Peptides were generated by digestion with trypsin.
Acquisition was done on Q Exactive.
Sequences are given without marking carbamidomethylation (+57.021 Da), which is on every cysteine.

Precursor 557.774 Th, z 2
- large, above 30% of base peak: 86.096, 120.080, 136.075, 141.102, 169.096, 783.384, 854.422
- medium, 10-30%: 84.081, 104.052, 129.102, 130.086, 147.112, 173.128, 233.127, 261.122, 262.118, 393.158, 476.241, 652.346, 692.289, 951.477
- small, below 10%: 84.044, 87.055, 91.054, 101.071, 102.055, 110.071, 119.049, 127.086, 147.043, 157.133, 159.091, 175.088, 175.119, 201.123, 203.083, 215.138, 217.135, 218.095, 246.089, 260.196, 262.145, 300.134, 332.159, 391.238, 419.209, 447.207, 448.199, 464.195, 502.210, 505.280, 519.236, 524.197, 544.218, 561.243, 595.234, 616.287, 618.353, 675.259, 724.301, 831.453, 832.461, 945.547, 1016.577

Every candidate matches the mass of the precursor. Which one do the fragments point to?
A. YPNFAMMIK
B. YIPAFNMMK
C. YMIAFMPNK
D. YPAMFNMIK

The answer is D, YPAMFNMIK. Per candidate, the matched b and y ions number 8 for A, 4 for B, 3 for C and 12 for D.

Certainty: 99%
Fragment ions:
- 84.081: Imm-K-NH3
- 86.096: Imm-L/I
- 87.055: Imm-N
- 104.052: Imm-M
- 120.080: Imm-F
- 129.102: y1-H2O
- 130.086: y1-NH3
- 136.075: Imm-Y
- 141.102: int(PA-CO)
- 147.112: y1
- 169.096: int(PA)
- 175.088: int(AM-CO)
- 203.083: int(AM)
- 218.095: int(NM-CO)
- 233.127: a2
- 246.089: int(NM)
- 260.196: y2
- 261.122: b2
- 262.118: int(FN)
- 300.134: int(PAM)
- 332.159: b3
- 391.238: y3
- 393.158: int(MFN)
- 447.207: int(PAMF)
- 464.195: int(AMFN)
- 476.241: y8^2
- 505.280: y4
- 524.197: int(MFNM)
- 561.243: int(PAMFN)
- 652.346: y5
- 692.289: int(PAMFNM)
- 724.301: b6
- 783.384: y6
- 854.422: y7
- 951.477: y8